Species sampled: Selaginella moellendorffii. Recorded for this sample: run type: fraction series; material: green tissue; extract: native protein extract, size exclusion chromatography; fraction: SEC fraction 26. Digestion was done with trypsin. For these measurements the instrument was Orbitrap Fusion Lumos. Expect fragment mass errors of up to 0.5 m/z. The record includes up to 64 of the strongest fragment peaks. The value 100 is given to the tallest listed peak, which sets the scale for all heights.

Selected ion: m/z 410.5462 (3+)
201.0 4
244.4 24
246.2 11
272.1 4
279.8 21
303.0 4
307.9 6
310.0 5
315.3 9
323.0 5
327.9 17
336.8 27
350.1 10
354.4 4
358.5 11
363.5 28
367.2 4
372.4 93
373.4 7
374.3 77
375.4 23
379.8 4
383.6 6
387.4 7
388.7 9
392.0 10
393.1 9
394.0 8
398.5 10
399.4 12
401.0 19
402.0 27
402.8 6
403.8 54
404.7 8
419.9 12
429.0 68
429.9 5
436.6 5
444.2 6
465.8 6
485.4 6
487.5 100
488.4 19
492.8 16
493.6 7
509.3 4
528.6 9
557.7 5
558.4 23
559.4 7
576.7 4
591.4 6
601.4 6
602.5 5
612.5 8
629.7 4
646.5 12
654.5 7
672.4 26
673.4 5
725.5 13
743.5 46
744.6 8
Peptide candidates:
1. ERGEEAAIQAR | 99%
Modified residues: none | Chemical formula: C49H84N18O19 | Mass error: +0.6 ppm | Backbone bonds with an ion: 7 of 10 | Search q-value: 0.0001 | Measured neutral mass: 1228.617 Da | Order not shown by the fragments: E1-E4
Peaks accounted for: 487.5 (y4); 372.4 (b7(2+)); 374.3 (y3); 429.0 (b8(2+)); 743.5 (b7); 363.5 (b7-18(2+)); 336.8 (b6(2+)); 672.4 (b6); 244.4 (y4(2+)); 375.4 (y3 iso1); 558.4 (y5); 279.8 (y5(2+)); 488.4 (y4 iso1); 327.9 (b6-18(2+)); 492.8 (b9(2+)); 419.9 (b8-18(2+)); 246.2 (y2); 528.6 (b10(2+)); 315.3 (y6(2+) or a3); 744.6 (b7 iso1); 559.4 (y5 iso1); 601.4 (b5); 673.4 (b6 iso1); 379.8 (y7(2+))